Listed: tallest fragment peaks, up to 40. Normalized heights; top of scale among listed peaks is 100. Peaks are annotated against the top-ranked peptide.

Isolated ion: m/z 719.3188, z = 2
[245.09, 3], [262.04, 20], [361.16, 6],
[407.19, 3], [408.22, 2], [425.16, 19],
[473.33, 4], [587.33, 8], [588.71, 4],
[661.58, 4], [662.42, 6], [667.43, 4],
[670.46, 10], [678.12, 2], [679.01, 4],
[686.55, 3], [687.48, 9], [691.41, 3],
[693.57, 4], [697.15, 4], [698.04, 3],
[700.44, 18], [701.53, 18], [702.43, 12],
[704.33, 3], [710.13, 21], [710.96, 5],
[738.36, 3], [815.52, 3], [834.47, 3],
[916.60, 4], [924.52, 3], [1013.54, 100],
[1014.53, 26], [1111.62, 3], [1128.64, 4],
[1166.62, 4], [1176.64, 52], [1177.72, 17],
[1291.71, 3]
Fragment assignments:
y3 +YYK	473.33
y4 +N	587.33
y5 +L	700.44
y6 +D	815.52
y7 +T	916.60
y8 +P	1013.54
y9 +Y	1176.64
y10++ +M[+15.9949]	662.42
b2 +NM[+15.9949]	262.04
b3 +Y	425.16
b6 +PTD	738.36
b9 +LNY	1128.64
b10 +Y	1291.71
b2-NH3	245.09
b3-H2O	407.19
b7-NH3	834.47
b9-NH3	1111.62
precursor-H2O++	710.13
y8 13C	1014.53
y9 13C	1177.72
Possible peptides: {"NM[+15.9949]YPTDLNYYK": 0.99}
PTMs: oxidation on M2; Calculated mass: 1436.6282 Da; Precursor mass error: -3.6 ppm; Matched intensity: 74%; Cleavages seen: 10 of 10; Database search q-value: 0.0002; Neutral mass: 1436.623 Da; Residues the ladder does not order: none

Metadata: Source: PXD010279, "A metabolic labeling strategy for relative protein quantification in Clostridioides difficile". Sampled organism(s): Clostridioides difficile 630. Protein cleavage by trypsin. Acquisition: CID on LTQ Orbitrap Velos. Fragments were measured at unit resolution, so match them within 0.5 m/z.